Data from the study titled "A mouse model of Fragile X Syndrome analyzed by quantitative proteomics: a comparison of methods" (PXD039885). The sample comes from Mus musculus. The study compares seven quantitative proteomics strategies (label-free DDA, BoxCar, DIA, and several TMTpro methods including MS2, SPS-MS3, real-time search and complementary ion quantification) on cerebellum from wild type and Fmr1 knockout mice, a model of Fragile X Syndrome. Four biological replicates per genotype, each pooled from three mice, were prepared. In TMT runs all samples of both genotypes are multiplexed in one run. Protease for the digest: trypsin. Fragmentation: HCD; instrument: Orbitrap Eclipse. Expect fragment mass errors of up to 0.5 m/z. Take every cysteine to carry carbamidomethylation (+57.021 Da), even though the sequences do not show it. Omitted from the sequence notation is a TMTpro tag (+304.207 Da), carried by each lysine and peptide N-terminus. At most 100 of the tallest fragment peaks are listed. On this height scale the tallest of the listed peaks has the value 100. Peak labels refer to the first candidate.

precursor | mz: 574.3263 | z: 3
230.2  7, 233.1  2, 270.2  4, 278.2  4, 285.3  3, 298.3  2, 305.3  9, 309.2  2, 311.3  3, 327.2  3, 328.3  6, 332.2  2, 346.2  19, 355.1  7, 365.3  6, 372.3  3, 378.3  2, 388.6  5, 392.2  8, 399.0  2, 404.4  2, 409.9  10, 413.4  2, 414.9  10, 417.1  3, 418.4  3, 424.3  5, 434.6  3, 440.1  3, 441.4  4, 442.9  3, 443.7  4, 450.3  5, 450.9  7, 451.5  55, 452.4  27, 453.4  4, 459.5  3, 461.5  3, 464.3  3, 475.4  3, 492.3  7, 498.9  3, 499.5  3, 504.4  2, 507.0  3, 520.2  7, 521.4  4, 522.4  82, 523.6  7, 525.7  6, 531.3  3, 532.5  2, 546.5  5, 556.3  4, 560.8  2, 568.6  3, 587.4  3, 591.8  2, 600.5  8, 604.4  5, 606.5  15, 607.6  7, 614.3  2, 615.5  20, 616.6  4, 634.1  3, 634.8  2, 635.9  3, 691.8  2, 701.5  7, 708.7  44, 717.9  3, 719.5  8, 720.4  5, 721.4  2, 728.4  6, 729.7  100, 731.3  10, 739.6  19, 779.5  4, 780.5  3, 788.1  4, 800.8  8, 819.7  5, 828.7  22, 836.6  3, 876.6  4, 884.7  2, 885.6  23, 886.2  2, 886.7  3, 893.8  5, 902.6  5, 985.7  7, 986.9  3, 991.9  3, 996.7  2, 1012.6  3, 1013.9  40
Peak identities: 414.9 is b4++ | 451.5 is y1 | 522.4 is y2 | 523.6 is y2 iso1 | 615.5 is b2 | 616.6 is b2 iso1 | 708.7 is y3 | 729.7 is b3 | 828.7 is b4 | 836.6 is y4 | 885.6 is b5 | 893.8 is y5 | 1013.9 is b6
Sequences that fit: {"FYNVGQWAK": "99%"}
Modified residues: only the fixed ones
Formula: C70[13C]14H123N15[15N]4O19
Protein match: DOMON domain-containing protein FRRS1L (Frrs1l, B1AXV0)
Location: 175-183
Species: Mus musculus